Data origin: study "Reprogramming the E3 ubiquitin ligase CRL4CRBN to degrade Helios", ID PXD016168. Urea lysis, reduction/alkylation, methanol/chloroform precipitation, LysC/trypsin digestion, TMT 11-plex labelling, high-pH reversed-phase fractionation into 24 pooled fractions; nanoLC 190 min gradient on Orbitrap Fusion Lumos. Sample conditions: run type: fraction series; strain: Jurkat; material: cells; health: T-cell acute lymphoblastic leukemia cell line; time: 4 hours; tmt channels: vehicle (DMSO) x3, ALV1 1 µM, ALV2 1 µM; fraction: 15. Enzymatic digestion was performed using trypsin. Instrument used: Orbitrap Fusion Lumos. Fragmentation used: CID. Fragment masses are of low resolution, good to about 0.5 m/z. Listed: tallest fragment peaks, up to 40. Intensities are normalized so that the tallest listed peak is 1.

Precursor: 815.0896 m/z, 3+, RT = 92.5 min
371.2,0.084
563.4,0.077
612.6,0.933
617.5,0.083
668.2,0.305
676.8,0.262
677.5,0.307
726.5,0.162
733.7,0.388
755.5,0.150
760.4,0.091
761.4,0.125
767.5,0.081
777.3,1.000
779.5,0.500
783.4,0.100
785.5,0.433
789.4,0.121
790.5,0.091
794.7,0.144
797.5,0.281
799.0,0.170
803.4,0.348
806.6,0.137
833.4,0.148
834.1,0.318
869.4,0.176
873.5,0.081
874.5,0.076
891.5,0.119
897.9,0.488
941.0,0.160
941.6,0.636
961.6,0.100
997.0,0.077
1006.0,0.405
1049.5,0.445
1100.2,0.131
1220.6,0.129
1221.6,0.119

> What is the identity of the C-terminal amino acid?
The residue is lysine (K).

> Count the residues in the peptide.
It contains 22 residues.

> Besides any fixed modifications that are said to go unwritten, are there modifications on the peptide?
The answer is yes: a TMT 6/10/11-plex tag on K22.

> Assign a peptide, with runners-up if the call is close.
SGTTSESGALSLEPSHIGDLQK(tmt)
P(correct): 99%

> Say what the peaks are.
563.4 b6
612.6 y9^2
617.5 y3
676.8 y10^2
733.7 y11^2 or y19^3
760.4 b9-H2O
777.3 y12^2
789.4 y5
833.4 y13^2
869.4 y14^2
873.5 b10-H2O
891.5 b10
897.9 y15^2
941.0 y16^2
961.6 b20-H2O^2
1006.0 y17^2
1049.5 y18^2
1220.6 b13
1221.6 b13+i

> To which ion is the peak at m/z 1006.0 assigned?
For m/z 1006.0, the assignment is y17^2: the last 17 residues (ESGALSLEPSHIGDLQK), charge 2+.

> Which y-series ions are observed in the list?
y3, y5, y9, y10, y12, y13, y14, y15, y16, y17 and y18.